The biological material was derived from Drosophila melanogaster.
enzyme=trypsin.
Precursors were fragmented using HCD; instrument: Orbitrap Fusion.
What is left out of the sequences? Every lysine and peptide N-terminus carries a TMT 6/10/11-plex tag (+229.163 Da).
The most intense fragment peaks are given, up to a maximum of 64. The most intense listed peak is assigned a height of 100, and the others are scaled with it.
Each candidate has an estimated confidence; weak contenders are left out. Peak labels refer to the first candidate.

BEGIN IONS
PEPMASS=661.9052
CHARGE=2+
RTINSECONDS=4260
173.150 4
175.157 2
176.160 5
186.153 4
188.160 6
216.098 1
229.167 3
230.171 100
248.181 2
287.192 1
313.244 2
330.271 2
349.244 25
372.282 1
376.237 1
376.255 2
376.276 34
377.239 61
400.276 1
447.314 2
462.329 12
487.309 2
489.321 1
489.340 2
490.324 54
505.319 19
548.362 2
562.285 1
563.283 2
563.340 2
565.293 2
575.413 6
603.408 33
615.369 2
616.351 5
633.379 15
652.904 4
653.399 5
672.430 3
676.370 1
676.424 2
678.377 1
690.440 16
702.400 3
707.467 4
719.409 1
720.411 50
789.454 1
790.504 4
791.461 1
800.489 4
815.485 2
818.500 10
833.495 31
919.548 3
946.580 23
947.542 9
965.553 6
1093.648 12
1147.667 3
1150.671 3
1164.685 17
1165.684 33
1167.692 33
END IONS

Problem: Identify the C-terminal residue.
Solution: It is lysine (K).

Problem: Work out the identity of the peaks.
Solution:
- int(SQ), 216.098
- tag ion, 230.171
- a1, 349.244
- y1, 376.276
- b1, 377.239
- a2, 462.329
- y2-H2O, 487.309
- b2, 490.324
- y2, 505.319
- a3, 575.413
- b3, 603.408
- y3-H2O, 615.369
- y3-NH3, 616.351
- y3, 633.379
- p-H2O 2+, 652.904
- p-NH3 2+, 653.399
- b4-H2O, 672.430
- b4, 690.440
- y4-H2O, 702.400
- y4, 720.411
- a5, 790.504
- b5-H2O, 800.489
- y5-H2O, 815.485
- b5, 818.500
- y5, 833.495
- a6, 919.548
- y6, 946.580
- b6, 947.542

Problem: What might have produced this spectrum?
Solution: FLLSQEK, probability 0.99

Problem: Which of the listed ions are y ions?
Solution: y1, y2, y3, y4, y5 and y6.